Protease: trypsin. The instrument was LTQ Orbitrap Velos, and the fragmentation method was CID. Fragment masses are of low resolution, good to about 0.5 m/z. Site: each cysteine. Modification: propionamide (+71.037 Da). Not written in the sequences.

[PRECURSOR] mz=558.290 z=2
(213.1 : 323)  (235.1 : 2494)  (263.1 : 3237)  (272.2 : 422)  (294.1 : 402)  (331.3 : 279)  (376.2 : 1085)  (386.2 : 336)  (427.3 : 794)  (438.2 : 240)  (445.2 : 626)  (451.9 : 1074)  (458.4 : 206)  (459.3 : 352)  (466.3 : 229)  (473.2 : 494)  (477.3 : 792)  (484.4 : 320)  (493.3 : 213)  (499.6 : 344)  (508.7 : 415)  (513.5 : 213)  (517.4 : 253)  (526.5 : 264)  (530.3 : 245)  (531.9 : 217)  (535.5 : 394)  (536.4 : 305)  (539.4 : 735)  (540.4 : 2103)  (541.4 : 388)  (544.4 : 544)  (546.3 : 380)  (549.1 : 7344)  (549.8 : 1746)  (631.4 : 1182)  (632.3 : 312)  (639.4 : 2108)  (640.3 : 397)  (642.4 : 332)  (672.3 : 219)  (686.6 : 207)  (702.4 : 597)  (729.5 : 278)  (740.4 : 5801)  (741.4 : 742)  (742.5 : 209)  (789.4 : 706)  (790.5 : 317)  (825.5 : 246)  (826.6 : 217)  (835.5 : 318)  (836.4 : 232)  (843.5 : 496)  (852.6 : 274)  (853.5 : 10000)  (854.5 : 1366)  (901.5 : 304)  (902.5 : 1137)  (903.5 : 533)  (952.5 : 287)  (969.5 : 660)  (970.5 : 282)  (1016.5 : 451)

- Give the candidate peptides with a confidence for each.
  VYLTSNYQK
Certainty: 99%

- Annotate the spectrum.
  a2	235.1
b2	263.1
b3	376.2
y7++	427.3
y3	438.2
b4-H2O	459.3
b4	477.3
b5-H2O	546.3
precursor-H2O++	549.1
y5	639.4
y5 iso1	640.3
y6	740.4
y6 iso1	741.4
y7-H2O	835.5
y7	853.5
y7 iso1	854.5
b8-NH3	952.5
b8	969.5
b8 iso1	970.5
y8	1016.5